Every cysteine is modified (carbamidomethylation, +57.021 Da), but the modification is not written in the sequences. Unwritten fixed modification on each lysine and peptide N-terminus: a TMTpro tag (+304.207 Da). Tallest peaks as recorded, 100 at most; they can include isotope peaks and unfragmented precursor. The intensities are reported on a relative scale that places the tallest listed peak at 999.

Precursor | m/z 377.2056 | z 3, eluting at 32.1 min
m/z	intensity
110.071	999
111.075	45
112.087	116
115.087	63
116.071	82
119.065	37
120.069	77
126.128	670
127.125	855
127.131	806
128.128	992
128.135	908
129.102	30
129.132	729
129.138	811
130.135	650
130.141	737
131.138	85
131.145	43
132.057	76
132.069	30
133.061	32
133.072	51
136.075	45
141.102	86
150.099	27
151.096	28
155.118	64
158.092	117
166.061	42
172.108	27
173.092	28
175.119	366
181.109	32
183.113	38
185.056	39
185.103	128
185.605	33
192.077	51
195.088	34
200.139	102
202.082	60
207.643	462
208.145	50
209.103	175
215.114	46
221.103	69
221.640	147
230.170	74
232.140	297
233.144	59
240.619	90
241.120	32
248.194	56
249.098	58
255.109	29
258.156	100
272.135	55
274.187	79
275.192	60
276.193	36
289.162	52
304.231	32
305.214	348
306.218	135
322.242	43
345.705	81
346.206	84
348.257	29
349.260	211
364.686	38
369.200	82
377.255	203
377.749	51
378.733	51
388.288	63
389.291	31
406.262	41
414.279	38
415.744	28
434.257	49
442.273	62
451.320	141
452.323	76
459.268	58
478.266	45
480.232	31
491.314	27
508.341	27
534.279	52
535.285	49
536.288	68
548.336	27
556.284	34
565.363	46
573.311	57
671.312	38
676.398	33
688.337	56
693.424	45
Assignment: HDNGLNR
Chance of being right: 0.99
Mods: only the fixed ones
Molecular formula: C40[13C]7H77N15[15N]2O15
Calculated mass: 1128.5961 Da
Intensity explained: 67%
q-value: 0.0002
Fragment annotation:
110.07  imm(H)
128.13  reporter ion
128.14  reporter ion
127.13  reporter ion
129.14  reporter ion
127.13  reporter ion
130.14  reporter ion
129.13  reporter ion
126.13  reporter ion
130.14  reporter ion
175.12  y1
305.21  cleaved tag
221.64  b1^2+
306.22  cleaved tag iso1
158.09  y1-NH3
112.09  imm(R-NH3)
131.14  reporter ion
442.27  b1
459.27  y4
573.31  y5
688.34  y6
272.14  y2-NH3
289.16  y2
111.08  imm(H) iso1
131.15  reporter ion
671.31  y6-NH3
364.69  b4^2+
414.28  a1
556.28  y5-NH3

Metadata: The sample derives from Homo sapiens. The digestion used trypsin. Note that the data were acquired on Orbitrap Exploris 480 with HCD fragmentation.